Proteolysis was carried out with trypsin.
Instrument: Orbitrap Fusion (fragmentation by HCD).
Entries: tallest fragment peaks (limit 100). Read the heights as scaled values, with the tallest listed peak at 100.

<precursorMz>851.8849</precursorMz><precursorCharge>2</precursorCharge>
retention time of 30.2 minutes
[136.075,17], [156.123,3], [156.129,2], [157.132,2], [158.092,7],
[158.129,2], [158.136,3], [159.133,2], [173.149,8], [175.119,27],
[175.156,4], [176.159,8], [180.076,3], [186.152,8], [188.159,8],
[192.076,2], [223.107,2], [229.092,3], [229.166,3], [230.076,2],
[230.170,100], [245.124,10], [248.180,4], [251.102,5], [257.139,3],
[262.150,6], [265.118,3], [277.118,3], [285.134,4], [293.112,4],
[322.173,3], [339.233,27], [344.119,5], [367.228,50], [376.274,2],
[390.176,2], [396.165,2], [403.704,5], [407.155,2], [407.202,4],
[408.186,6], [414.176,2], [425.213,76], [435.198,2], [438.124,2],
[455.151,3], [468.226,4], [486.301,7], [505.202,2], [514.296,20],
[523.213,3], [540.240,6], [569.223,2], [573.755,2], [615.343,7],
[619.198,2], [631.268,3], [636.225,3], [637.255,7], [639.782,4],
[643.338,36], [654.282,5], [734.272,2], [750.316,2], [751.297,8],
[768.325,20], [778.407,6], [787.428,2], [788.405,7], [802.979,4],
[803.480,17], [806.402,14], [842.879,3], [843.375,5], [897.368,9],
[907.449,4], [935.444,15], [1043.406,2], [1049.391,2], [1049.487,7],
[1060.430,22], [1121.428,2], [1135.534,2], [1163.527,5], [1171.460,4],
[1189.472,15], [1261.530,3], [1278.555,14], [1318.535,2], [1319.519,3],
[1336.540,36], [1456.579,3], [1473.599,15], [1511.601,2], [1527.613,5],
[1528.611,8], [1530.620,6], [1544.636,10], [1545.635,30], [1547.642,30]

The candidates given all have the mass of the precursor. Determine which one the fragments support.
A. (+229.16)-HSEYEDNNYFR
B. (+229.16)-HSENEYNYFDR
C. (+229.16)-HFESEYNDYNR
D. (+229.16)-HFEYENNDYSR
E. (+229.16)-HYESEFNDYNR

D, (+229.16)-HFEYENNDYSR. Matches (b and y ions) = 3 for A, 3 for B, 7 for C, 20 for D and 3 for E.

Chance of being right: 99%
Ions assigned: [(136.075, "Y immonium"), (158.092, "y1-NH3+"), (175.119, "y1+"), (223.107, "int YS-CO"), (229.092, "int NN"), (230.076, "int ND"), (230.170, "cleaved tag"), (245.124, "y2-NH3+"), (251.102, "int YS"), (262.150, "y2+"), (265.118, "int EY-CO"), (277.118, "int FE"), (293.112, "int EY"), (339.233, "a1+"), (344.119, "int NND"), (367.228, "b1+"), (407.155, "int YEN"), (407.202, "y3-H2O+"), (408.186, "y3-NH3+"), (425.213, "y3+"), (468.226, "b5++"), (486.301, "a2+"), (514.296, "b2+"), (523.213, "y4-NH3+"), (540.240, "y4+"), (569.223, "int FEYE"), (573.755, "b7-NH3++"), (615.343, "a3+"), (631.268, "b8-NH3++"), (637.255, "y5-NH3+"), (639.782, "b8++"), (643.338, "b3+"), (654.282, "y5+"), (750.316, "y6-H2O+"), (751.297, "y6-NH3+"), (768.325, "y6+"), (778.407, "a4+"), (806.402, "b4+"), (842.879, "prec-H2O++"), (843.375, "prec-NH3++"), (897.368, "y7+"), (907.449, "a5+"), (935.444, "b5+"), (1043.406, "y8-NH3+"), (1049.487, "b6+"), (1060.430, "y8+"), (1135.534, "a7+"), (1163.527, "b7+"), (1171.460, "y9-H2O+"), (1189.472, "y9+"), (1261.530, "b8-NH3+"), (1278.555, "b8+"), (1318.535, "y10-H2O+"), (1319.519, "y10-NH3+"), (1336.540, "y10+")]